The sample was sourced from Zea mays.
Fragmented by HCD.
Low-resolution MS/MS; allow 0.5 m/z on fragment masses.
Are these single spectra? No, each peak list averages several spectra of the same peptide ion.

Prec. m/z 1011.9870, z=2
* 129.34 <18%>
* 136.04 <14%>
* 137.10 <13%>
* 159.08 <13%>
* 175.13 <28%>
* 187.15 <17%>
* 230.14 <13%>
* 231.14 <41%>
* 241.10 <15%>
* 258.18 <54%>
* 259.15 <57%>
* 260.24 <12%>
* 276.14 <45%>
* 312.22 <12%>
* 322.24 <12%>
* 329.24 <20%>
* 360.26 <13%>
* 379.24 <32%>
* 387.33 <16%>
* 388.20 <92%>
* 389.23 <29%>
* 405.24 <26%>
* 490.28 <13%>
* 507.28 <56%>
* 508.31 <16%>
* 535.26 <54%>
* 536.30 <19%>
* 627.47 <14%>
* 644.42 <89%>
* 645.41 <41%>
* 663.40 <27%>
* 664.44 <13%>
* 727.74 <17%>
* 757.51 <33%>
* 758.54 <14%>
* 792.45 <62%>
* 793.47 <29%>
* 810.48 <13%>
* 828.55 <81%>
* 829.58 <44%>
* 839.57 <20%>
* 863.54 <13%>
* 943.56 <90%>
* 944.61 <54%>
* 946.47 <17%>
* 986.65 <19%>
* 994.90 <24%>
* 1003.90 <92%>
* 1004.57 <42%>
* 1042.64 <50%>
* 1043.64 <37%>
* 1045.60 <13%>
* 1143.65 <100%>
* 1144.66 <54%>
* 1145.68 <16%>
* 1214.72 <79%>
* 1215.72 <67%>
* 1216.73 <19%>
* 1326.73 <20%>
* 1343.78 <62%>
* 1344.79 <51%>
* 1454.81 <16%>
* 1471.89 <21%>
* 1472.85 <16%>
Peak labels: 175.13 -> y1, 322.24 -> y2, 379.24 -> y3, 507.28 -> y4, 644.42 -> y5, 757.51 -> y6, 828.55 -> y7, 943.56 -> y8, 1042.64 -> y9, 1143.65 -> y10, 1214.72 -> y11, 1343.78 -> y12, 1471.89 -> y13, 276.14 -> b2, 405.24 -> b3, 490.28 -> y4-NH3, 627.47 -> y5-NH3, 810.48 -> y7-H2O, 1326.73 -> y12-NH3, 1454.81 -> y13-NH3, 258.18 -> b2-H2O, 259.15 -> b2-NH3, 387.33 -> b3-H2O, 388.20 -> b3-NH3, 535.26 -> b4-NH3, 663.40 -> b5-NH3, 792.45 -> b6-NH3, 863.54 -> b7-NH3, 1003.90 -> precursor-NH3++, 389.23 -> b3-NH3 isotope, 508.31 -> y4 isotope, 536.30 -> b4-NH3 isotope, 645.41 -> y5 isotope, 664.44 -> b5-NH3 isotope, 758.54 -> y6 isotope, 793.47 -> b6-NH3 isotope, 829.58 -> y7 isotope, 944.61 -> y8 isotope, 1043.64 -> y9 isotope, 1144.66 -> y10 isotope, 1215.72 -> y11 isotope, 1344.79 -> y12 isotope, 1472.85 -> y13 isotope
Candidate: QFEFQEATVDAIHQGFR (confident, 99%)
Modifications: none | Molecular formula: C91H131N25O28 | Calculated monoisotopic mass: 2021.9595 Da | Explained intensity: 83% | Backbone bonds with an ion: 15 of 16